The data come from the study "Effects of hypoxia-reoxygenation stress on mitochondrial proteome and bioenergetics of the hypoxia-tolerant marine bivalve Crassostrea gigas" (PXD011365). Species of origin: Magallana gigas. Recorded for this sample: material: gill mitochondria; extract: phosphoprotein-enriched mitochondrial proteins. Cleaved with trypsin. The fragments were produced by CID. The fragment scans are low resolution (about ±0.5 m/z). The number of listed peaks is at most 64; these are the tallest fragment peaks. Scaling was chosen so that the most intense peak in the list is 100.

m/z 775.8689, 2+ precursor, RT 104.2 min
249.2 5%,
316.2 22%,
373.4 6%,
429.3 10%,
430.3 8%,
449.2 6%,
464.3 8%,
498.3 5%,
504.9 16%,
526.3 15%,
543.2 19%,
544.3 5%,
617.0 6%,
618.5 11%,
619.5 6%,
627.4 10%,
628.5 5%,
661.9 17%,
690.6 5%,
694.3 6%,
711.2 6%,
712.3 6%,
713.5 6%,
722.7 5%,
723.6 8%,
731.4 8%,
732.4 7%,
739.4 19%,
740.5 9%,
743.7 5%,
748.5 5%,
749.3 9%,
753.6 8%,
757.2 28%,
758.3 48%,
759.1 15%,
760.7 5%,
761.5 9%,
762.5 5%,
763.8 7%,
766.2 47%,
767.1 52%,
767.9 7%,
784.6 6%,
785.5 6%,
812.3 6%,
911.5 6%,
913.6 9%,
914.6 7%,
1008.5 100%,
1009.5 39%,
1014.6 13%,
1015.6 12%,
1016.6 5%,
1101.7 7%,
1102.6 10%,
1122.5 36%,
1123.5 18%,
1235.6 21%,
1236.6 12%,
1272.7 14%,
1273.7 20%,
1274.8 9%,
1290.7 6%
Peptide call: WEINPGDGAFYGPK
Assignment confidence: 0.90
Chemical formula: C73H99N17O21; Precursor error: +2.0 ppm; Matched intensity: 48%; Backbone bonds with an ion: 6 of 13; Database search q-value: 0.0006; Precursor neutral mass: 1549.723 Da; Order taken from the database: W1-E2, G6-D7, G8-F10, Y11-K14
Peak labels:
- y10, 1008.5
- precursor-H2O^2, 767.1
- y10 M+1, 1009.5
- y11, 1122.5
- b2, 316.2
- y12, 1235.6
- y7, 739.4
- b4, 543.2
- y11 M+1, 1123.5
- y10^2, 504.9
- b4-NH3, 526.3
- y12 M+1, 1236.6
- y12^2, 618.5
- b3, 429.3
- y7 M+1, 740.5
- y4, 464.3
- b7, 812.3
- y9, 911.5
- b4 M+1, 544.3